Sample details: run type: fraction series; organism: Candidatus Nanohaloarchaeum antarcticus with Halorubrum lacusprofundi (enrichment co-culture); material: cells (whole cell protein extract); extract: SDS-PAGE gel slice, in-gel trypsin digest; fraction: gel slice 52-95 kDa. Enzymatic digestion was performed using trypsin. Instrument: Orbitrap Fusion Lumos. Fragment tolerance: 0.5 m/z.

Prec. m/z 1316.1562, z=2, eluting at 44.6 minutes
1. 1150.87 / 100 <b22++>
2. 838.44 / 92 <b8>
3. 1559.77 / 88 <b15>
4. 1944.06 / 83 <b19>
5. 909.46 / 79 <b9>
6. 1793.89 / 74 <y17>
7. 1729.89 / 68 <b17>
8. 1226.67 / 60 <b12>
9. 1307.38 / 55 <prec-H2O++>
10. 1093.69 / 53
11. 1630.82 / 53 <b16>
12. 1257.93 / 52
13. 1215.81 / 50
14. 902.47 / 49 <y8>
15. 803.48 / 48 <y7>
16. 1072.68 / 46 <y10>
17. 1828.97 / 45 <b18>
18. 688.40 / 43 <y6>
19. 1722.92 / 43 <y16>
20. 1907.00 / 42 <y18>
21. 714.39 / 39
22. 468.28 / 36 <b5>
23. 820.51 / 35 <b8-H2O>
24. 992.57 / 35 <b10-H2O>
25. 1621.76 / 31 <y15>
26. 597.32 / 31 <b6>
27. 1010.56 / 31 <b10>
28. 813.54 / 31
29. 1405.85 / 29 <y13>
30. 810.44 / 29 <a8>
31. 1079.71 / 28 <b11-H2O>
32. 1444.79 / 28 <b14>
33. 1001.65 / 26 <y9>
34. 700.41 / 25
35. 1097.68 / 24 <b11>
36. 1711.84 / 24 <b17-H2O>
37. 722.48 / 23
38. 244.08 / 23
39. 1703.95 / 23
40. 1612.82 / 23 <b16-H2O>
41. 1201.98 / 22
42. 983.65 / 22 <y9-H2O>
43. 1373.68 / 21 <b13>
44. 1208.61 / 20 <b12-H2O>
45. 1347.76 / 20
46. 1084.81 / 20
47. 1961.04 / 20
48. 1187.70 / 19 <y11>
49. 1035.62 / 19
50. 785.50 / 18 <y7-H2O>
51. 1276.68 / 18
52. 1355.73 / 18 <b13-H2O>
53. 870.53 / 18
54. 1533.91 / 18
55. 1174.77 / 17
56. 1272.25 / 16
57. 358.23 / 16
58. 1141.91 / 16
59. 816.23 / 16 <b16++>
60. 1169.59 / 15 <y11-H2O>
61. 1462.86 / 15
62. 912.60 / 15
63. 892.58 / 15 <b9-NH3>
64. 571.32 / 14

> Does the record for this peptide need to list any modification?
Reportable modification: yes; cyclisation to pyroglutamate on the N-terminus.

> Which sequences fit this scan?
(-17.03)-QIEGGEKLATSEFADAVVDKIDELA
Confidence: 0.99
Could also be: none in contention

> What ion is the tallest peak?
m/z 1150.87, ion b22++, the first 22 residues (QIEGGEKLATSEFADAVVDKID), charge 2+.

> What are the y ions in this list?
y6, y7, y8, y9, y10, y11, y13, y15, y16, y17 and y18.

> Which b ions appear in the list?
b5, b6, b8, b9, b10, b11, b12, b13, b14, b15, b16, b17, b18, b19 and b22.